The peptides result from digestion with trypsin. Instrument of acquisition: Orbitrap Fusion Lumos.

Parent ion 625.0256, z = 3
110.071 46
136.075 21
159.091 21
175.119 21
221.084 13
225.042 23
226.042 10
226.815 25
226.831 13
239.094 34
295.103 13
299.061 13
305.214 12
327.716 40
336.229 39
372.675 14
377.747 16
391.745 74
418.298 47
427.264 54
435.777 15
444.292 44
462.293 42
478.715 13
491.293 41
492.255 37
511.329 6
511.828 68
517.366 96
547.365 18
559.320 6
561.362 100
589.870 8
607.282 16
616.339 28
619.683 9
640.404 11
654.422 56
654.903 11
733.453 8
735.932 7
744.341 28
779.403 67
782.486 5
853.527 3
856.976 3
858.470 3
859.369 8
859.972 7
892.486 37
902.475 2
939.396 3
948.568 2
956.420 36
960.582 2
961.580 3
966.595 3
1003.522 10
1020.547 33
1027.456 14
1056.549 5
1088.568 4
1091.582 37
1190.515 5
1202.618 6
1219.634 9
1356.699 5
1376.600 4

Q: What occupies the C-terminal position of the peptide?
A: It is arginine (R).

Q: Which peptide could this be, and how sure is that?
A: [TMTpro]-IVHQAQIYGDAVVR
Conf.: high

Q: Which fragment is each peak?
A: 110.071 is Imm-H, 136.075 is Imm-Y, 175.119 is y1, 305.214 is intact tag, 327.716 is b3^2, 391.745 is b4^2, 418.298 is b1, 427.264 is b5^2, 444.292 is y4, 491.293 is b6^2, 517.366 is b2, 559.320 is y5, 616.339 is y6, 654.422 is b3, 779.403 is y7, 782.486 is b4, 853.527 is b5, 892.486 is y8, 1003.522 is y9-NH3, 1020.547 is y9, 1091.582 is y10, 1202.618 is y11-NH3, 1219.634 is y11, 1356.699 is y12
Likely co-fragmented peptide: [TMTpro]-K[TMTpro]GEVVWYAPDHDYGPR, charge 4, m/z 625.08; its peaks: 492.255 is y4, 607.282 is y5, 744.341 is y6, 859.369 is y7, 956.420 is y8, 1027.456 is y9, 1190.515 is y10, 1376.600 is y11